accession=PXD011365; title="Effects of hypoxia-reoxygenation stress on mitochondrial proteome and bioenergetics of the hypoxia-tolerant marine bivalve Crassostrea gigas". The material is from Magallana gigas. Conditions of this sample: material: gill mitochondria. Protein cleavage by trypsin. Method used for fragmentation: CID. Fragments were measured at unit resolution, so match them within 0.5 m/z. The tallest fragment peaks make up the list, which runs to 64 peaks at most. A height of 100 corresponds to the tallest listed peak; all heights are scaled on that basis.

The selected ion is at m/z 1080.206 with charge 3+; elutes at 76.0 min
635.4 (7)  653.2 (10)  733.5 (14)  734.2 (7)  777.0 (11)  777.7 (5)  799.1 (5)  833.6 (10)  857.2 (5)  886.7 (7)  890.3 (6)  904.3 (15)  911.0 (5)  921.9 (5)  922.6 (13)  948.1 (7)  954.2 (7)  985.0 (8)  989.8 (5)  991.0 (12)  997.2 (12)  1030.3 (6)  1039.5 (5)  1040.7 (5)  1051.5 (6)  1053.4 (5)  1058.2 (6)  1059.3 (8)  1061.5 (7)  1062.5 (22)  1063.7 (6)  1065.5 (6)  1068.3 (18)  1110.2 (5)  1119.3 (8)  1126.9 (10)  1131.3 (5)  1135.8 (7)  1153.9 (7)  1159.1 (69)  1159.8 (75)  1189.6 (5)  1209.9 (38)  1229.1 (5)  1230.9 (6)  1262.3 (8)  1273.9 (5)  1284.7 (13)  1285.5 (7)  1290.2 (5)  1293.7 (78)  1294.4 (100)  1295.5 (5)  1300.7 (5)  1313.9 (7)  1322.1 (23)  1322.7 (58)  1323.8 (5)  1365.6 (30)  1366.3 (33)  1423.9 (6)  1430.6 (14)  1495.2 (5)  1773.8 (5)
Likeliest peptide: SYEESGPATPM[+15.9949]FFILSPGVDPLKDVEALGR
Confidence in the match: 90%
Mods: oxidation on M11
Elemental formula: C146H224N34O47S
Calculated mass: 3237.5904 Da
Matched intensity: 46%
Cleavages seen: 11 of 29
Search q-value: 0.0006
Observed mass: 3237.596 Da
Peaks accounted for:
635.4 (7) [unknown]  653.2 (10) [b6]  733.5 (14) [y14^2+]  734.2 (7) [unknown]  777.0 (11) [y15^2+]  777.7 (5) [unknown]  799.1 (5) [unknown]  833.6 (10) [y16^2+]  857.2 (5) [unknown]  886.7 (7) [unknown]  890.3 (6) [y17^2+]  904.3 (15) [b9-H2O]  911.0 (5) [unknown]  921.9 (5) [unknown]  922.6 (13) [b9]  948.1 (7) [unknown]  954.2 (7) [unknown]  985.0 (8) [unknown]  989.8 (5) [unknown]  991.0 (12) [y28-H2O^3+]  997.2 (12) [y28^3+]  1030.3 (6) [unknown]  1039.5 (5) [unknown]  1040.7 (5) [unknown]  1051.5 (6) [unknown]  1053.4 (5) [unknown]  1058.2 (6) [unknown]  1059.3 (8) [unknown]  1061.5 (7) [unknown]  1062.5 (22) [b20-H2O^2+]  1063.7 (6) [unknown]  1065.5 (6) [unknown]  1068.3 (18) [unknown]  1110.2 (5) [unknown]  1119.3 (8) [unknown]  1126.9 (10) [unknown]  1131.3 (5) [unknown]  1135.8 (7) [unknown]  1153.9 (7) [unknown]  1159.1 (69) [y21^2+]  1159.8 (75) [unknown]  1189.6 (5) [unknown]  1209.9 (38) [y22^2+]  1229.1 (5) [unknown]  1230.9 (6) [unknown]  1262.3 (8) [unknown]  1273.9 (5) [unknown]  1284.7 (13) [y24-H2O^2+]  1285.5 (7) [unknown]  1290.2 (5) [unknown]  1293.7 (78) [y24^2+]  1294.4 (100) [unknown]  1295.5 (5) [unknown]  1300.7 (5) [unknown]  1313.9 (7) [unknown]  1322.1 (23) [unknown]  1322.7 (58) [y25^2+]  1323.8 (5) [unknown]  1365.6 (30) [y26^2+]  1366.3 (33) [unknown]  1423.9 (6) [unknown]  1430.6 (14) [y27^2+]  1495.2 (5) [unknown]  1773.8 (5) [b16]